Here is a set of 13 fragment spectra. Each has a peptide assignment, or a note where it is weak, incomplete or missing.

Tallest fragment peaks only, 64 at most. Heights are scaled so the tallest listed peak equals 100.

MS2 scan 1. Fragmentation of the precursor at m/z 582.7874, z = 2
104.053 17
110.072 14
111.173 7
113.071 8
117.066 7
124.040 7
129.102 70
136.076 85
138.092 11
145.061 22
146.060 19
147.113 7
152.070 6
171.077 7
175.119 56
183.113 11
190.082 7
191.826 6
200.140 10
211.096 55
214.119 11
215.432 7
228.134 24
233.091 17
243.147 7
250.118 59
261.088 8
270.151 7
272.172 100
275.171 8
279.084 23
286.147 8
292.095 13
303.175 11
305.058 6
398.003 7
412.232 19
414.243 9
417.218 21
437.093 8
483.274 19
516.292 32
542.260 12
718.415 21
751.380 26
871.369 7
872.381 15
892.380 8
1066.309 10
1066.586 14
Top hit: not identified

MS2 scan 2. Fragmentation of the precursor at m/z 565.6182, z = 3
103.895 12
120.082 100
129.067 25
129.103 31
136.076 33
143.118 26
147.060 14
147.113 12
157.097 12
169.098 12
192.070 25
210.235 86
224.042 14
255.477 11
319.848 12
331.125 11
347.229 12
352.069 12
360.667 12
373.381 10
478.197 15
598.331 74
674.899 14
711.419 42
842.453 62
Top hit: unidentified

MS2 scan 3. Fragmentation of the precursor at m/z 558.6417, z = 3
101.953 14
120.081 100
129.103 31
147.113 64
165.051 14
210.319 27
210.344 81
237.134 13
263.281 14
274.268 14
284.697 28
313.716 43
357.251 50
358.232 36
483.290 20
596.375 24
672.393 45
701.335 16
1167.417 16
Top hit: no peptide assigned

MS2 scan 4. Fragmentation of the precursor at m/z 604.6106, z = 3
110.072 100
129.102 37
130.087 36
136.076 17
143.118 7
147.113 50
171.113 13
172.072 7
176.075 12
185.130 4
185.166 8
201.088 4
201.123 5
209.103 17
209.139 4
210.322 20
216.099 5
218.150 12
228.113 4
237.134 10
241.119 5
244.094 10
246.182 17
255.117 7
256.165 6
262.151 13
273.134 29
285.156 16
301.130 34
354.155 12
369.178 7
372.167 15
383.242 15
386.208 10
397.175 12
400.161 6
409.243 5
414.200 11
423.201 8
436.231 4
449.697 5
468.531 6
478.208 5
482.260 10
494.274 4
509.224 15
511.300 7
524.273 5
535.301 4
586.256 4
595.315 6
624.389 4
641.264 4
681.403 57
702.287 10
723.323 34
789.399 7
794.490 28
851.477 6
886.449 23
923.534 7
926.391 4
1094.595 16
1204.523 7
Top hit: unassigned

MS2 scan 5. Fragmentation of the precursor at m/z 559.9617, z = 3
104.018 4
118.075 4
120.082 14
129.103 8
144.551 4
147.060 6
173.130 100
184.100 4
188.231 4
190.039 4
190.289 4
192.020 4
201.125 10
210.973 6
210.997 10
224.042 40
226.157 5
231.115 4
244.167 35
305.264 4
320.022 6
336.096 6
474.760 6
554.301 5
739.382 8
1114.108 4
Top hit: SIEFNDGTKLDLTPK - 55%; alternatively anything else - 45%
Annotation:
* 120.08 = imm F
* 129.10 = y1-H2O
* 173.13 = a2
* 201.13 = b2
* 226.16 = y2-H2O
* 244.17 = y2
* 739.38 = y13++

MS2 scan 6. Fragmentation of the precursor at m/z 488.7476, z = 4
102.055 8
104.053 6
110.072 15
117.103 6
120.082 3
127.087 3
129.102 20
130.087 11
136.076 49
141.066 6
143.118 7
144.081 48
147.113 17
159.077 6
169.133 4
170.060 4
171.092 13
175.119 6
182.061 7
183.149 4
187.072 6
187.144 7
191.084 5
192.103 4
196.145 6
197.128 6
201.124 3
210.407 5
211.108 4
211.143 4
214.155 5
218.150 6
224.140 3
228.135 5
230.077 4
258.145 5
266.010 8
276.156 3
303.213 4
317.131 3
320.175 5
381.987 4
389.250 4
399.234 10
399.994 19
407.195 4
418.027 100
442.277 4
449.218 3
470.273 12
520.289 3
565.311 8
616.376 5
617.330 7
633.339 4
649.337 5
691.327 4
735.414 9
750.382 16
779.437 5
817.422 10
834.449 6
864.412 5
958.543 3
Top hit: RLEAYAEEHHVPIMEK - 98%
Annotation:
* 102.06 = imm E
* 104.05 = imm M
* 110.07 = imm H
* 127.09 = b2-NH3++
* 129.10 = y1-H2O
* 130.09 = y1-NH3
* 136.08 = imm Y
* 147.11 = y1
* 258.15 = y2-H2O
* 276.16 = y2
* 399.23 = b3
* 407.20 = y3
* 442.28 = a4
* 470.27 = b4
* 520.29 = y4
* 617.33 = y5
* 633.34 = b5

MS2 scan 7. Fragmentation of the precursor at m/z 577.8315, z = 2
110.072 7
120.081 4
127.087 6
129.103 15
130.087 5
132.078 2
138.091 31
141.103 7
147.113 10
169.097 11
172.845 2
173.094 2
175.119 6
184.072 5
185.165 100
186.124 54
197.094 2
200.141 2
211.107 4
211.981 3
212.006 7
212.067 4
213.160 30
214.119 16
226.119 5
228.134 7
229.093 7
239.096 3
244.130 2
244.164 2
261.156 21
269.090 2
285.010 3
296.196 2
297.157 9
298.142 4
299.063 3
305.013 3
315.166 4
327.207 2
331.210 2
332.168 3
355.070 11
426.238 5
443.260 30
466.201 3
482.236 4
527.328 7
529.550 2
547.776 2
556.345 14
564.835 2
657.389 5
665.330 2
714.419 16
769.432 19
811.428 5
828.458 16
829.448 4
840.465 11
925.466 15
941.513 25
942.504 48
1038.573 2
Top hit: unknown

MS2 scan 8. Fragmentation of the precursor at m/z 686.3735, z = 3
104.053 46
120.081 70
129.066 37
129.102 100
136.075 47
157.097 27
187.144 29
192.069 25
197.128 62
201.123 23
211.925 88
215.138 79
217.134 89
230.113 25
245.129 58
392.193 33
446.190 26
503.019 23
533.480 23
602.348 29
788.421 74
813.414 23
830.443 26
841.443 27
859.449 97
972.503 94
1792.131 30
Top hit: LRGELSQGMILAGEADGVLK - 90%
Annotation:
* 104.05 = imm M
* 129.10 = y1-H2O
* 602.35 = y6
* 788.42 = y8
* 841.44 = b8
* 859.45 = y9
* 972.50 = b9

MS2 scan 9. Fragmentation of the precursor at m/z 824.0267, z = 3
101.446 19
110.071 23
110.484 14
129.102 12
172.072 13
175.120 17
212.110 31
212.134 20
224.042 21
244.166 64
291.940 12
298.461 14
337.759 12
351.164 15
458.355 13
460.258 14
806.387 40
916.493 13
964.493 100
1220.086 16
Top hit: no confident match

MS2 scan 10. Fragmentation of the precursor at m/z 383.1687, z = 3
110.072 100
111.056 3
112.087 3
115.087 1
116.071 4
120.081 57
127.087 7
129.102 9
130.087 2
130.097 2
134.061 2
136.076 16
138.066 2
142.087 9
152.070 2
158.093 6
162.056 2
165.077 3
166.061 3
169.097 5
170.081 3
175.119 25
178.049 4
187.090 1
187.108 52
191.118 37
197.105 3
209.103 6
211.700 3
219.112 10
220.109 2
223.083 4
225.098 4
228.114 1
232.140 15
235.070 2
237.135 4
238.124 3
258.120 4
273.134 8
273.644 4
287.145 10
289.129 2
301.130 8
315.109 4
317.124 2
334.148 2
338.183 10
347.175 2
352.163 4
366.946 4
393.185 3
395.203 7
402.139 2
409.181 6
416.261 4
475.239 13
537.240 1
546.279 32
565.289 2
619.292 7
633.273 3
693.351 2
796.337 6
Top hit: no reliable match

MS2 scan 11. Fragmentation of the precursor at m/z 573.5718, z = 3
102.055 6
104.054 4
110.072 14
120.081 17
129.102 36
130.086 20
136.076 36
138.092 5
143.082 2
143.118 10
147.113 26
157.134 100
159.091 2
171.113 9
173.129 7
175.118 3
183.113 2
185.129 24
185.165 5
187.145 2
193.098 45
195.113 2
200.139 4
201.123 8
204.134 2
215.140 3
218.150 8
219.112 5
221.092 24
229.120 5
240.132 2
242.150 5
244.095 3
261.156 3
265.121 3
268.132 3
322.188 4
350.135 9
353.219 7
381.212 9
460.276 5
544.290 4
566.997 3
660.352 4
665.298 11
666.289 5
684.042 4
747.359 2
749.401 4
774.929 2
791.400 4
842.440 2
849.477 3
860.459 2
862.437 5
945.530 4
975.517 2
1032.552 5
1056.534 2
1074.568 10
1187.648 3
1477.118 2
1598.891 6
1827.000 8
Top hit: not identified

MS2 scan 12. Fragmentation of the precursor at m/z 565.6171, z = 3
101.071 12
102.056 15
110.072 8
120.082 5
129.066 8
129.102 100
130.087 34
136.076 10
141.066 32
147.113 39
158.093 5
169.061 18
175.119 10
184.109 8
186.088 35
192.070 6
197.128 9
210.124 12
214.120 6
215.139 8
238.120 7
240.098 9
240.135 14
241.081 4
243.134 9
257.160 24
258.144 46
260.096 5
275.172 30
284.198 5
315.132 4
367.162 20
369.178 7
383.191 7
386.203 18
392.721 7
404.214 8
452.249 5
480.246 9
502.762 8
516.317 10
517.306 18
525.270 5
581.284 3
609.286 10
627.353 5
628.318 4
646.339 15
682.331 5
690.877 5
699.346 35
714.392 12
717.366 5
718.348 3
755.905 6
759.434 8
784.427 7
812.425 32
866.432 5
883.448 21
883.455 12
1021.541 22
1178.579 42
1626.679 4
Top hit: no confident match

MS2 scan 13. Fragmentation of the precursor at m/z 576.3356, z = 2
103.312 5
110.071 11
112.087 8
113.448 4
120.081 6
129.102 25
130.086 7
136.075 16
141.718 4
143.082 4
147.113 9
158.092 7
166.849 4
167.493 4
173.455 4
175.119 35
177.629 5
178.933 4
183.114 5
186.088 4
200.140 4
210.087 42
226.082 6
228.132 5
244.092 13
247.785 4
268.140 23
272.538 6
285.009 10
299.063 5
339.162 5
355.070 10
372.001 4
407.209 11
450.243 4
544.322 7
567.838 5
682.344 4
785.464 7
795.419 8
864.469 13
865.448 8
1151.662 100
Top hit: no confident match

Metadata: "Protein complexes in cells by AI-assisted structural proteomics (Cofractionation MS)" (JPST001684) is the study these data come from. Organism(s): Bacillus subtilis subsp. subtilis str. 168. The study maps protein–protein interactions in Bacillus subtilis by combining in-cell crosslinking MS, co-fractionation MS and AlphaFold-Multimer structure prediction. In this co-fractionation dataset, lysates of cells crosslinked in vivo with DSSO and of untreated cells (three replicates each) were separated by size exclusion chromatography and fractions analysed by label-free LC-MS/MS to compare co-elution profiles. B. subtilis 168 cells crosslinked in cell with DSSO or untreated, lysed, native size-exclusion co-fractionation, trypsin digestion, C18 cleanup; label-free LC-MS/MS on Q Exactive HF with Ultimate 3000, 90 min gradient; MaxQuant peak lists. Protease: trypsin.